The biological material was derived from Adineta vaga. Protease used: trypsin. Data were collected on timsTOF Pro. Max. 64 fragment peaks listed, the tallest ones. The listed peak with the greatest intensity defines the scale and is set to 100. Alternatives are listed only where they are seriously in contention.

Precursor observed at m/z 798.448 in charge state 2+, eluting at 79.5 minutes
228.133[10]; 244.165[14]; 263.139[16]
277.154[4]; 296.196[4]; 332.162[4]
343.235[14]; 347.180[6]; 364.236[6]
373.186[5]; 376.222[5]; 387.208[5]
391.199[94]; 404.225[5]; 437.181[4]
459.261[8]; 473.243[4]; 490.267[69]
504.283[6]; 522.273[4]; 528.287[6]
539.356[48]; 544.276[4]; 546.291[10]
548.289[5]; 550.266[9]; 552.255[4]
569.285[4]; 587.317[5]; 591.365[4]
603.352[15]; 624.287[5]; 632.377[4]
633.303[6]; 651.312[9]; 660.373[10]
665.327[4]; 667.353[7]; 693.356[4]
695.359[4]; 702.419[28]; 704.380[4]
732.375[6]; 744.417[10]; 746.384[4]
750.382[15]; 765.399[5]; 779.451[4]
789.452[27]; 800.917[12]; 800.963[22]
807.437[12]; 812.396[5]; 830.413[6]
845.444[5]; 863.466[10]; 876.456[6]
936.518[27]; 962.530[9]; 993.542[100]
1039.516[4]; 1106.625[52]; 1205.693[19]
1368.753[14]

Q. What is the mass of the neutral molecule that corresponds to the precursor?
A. Using (m/z − 1.00728) × 2, the mass is 1594.881 Da.

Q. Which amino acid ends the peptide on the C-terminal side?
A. Lysine [K].

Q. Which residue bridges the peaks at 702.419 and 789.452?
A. The residue matching the gap of 87.033 is serine (S), residue mass 87.032.

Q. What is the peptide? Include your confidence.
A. NIYVIGFSYPVVPK (confident, 99%)

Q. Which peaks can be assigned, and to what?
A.
244.165: y2
343.235: y3
539.356: y5
702.419: y6
789.452: y7
936.518: y8
993.542: y9
1106.625: y10
1205.693: y11
1368.753: y12
228.133: b2
391.199: b3
490.267: b4
603.352: b5
660.373: b6
807.437: b7
373.186: b3-H2O
473.243: b4-NH3
876.456: b8-H2O
1039.516: b9-H2O
632.377: a6
779.451: a7
263.139: internal-YV
277.154: internal-IY
296.196: internal-PVV
376.222: internal-IYV
459.261: internal-YPVV

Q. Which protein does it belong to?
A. 2-amino-3-ketobutyrate coenzyme A ligase, mitochondrial (EDS130_LOCUS6403, A0A813UVK0, Adineta ricciae), residues 375 to 388 (shared; other genes: 2).

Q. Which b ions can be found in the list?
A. b2, b3, b4, b5, b6 and b7.

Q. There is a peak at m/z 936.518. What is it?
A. Ion: y8. m/z: 936.518. Corresponds to the last 8 residues (FSYPVVPK), charge 1+.

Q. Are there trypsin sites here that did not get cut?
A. No missed cleavages.